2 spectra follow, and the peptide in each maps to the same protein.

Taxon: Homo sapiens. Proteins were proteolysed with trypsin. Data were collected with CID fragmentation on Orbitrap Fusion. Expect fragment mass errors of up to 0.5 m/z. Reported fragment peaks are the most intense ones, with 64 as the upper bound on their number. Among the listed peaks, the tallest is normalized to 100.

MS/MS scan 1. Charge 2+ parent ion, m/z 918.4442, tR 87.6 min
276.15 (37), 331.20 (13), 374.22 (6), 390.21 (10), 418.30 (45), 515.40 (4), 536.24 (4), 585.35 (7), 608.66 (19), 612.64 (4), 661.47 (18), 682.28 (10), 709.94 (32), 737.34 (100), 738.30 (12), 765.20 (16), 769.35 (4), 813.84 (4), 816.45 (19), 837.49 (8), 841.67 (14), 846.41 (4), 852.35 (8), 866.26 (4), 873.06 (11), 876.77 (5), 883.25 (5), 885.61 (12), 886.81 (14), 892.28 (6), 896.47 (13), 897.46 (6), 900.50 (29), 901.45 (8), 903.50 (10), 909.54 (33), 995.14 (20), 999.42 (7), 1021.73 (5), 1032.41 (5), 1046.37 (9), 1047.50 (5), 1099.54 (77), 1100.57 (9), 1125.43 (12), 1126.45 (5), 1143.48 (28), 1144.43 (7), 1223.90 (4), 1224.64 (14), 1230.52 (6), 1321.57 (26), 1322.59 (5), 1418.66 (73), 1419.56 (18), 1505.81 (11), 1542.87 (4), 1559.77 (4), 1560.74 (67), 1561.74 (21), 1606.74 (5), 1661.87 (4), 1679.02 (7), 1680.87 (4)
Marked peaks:
m/z 276.15: y2
m/z 737.34: y6
m/z 852.35: y7
m/z 999.42: y8
m/z 1224.64: y10
m/z 1321.57: y11
m/z 661.47: y11^2+
m/z 1418.66: y12
m/z 709.94: y12^2+
m/z 1505.81: y13
m/z 331.20: b1
m/z 418.30: b2
m/z 515.40: b3
m/z 837.49: b6
m/z 1099.54: b8
m/z 1560.74: b12
m/z 1661.87: b13
m/z 374.22: y3-17
m/z 1542.87: b12-18
m/z 390.21: a2
m/z 909.54: prec-18^2+
m/z 738.30: y6 iso1
m/z 1100.57: b8 iso1
m/z 1322.59: y11 iso1
m/z 1419.56: y12 iso1
m/z 1561.74: b12 iso1
Possible sequences:
1. (+229.16)-TSPPPQFDSC(+57.02)VDTR | almost certain

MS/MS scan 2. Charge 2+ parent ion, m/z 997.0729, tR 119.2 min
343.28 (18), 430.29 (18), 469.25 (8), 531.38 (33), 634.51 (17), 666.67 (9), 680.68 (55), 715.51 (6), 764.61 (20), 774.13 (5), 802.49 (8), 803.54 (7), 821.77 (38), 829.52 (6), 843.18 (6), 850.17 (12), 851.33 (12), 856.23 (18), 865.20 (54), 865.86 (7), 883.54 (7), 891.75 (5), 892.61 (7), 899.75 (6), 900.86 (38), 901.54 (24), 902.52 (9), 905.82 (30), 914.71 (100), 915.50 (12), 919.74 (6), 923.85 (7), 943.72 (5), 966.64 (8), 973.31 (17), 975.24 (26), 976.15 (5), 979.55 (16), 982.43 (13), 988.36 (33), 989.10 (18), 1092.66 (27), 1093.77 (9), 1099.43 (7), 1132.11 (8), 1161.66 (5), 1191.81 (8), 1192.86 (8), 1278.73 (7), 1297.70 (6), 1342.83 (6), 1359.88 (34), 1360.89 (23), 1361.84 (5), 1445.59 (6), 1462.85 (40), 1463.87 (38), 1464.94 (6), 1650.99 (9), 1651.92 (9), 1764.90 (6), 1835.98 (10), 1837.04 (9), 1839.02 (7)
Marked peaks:
m/z 634.51: y6
m/z 1092.66: y8
m/z 1191.81: y9
m/z 1278.73: y10
m/z 1462.85: y12
m/z 1650.99: y14
m/z 343.28: b1
m/z 430.29: b2
m/z 531.38: b3
m/z 715.51: b5
m/z 802.49: b6
m/z 901.54: b7
m/z 1359.88: b9
m/z 680.68: b9^2+
m/z 764.61: b11^2+
m/z 821.77: b12^2+
m/z 865.20: b13^2+
m/z 914.71: b14^2+
m/z 883.54: b7-18
m/z 1342.83: b9-17
m/z 988.36: prec-18^2+
m/z 902.52: b7 iso1
m/z 1093.77: y8 iso1
m/z 1360.89: b9 iso1
m/z 1463.87: y12 iso1
m/z 1651.92: y14 iso1
Possible sequences:
1. (+229.16)-LSTPSSVTK(+229.16)PANSVF | almost certain

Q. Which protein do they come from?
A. Zinc finger CCCH-type antiviral protein 1 (ZC3HAV1, Q7Z2W4).

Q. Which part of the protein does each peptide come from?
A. LSTPSSVTKPANSVF (589-603), TSPPPQFDSCVDTR (858-871).

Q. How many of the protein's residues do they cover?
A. Of 902 residues, they cover 29 (3%).